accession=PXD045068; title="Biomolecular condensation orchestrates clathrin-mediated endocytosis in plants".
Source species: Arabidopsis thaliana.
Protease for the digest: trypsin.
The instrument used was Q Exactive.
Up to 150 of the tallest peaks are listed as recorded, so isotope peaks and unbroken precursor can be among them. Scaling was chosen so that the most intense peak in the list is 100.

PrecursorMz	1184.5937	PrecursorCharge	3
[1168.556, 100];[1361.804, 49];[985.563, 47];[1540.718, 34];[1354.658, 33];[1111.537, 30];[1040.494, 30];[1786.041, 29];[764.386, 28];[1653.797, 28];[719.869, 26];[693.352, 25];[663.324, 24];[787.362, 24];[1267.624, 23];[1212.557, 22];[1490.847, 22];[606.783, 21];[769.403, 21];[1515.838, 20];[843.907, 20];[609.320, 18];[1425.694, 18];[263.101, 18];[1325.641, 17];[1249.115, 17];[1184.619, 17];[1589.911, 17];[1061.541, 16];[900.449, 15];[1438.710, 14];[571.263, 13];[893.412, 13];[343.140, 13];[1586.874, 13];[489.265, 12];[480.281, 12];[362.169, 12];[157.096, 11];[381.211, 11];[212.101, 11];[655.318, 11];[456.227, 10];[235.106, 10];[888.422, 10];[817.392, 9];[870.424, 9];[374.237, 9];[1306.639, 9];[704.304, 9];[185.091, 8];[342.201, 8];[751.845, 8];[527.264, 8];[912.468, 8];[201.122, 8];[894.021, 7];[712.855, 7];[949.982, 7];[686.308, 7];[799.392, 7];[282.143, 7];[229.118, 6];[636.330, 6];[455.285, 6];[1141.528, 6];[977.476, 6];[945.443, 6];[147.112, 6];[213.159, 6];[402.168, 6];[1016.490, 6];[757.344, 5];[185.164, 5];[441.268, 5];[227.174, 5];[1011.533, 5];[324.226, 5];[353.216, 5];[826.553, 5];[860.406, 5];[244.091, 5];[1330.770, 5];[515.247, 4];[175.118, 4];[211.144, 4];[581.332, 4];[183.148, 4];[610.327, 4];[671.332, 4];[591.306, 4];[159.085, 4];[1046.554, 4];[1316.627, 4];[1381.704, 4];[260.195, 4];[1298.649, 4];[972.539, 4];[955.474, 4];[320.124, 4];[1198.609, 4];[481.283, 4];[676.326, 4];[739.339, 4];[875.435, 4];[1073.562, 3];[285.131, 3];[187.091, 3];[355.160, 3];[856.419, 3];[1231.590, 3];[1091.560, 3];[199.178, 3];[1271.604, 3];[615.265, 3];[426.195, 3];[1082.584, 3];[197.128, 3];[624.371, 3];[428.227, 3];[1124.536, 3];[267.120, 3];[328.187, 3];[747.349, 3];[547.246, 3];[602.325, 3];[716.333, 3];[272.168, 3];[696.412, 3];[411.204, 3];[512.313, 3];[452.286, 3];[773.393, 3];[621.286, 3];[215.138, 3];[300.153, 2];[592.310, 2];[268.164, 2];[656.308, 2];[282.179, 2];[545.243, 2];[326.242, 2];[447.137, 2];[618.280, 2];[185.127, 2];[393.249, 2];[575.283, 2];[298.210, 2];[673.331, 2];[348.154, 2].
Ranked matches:
#1 DFVPNMIAGATQADAAILVIDASVGAFEAGFDNLK (prob. 99%)
Theoretical neutral mass: 3550.7654 Da
Precursor error: -1.7 ppm
Share of listed intensity explained: 36%
Bonds covered: 23 of 34
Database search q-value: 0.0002
Order not shown by the fragments: D1-F2, P4-M6, T11-A13, D14-V19, F27-E28
Annotated peaks:
| m/z | ion |
|---|---|
| 1168.556 | y(11) |
| 1540.718 | y(15) |
| 1354.658 | y(13) |
| 1111.537 | y(10) |
| 1040.494 | y(9) |
| 764.386 | y(7) |
| 1653.797 | y(16) |
| 693.352 | y(6) |
| 1267.624 | y(12) |
| 1425.694 | y(14) |
| 263.101 | b(2) |
| 343.140 | int(PNM) |
| 489.265 | y(4) |
| 362.169 | b(3) |
| 456.227 | int(PNMI) |
| 235.106 | a(2) |
| 888.422 | b(8) |
| 817.392 | b(7) |
| 374.237 | y(3) |
| 704.304 | b(6) |
| 527.264 | int(PNMIA) |
| 636.330 | y(5) |
| 945.443 | b(9) |
| 147.112 | y(1) |
| 1016.490 | b(10) |
| 441.268 | int(LVID) |
| 1316.627 | b(13) |
| 260.195 | y(2) |
| 320.124 | int(GFD) |
| 676.326 | y(6)-17 |
| 328.187 | int(VID) |
| 300.153 | int(IDA) |
| 326.242 | int(ILV) |
| 298.210 | int(AIL) |
| 348.154 | int(AFE) |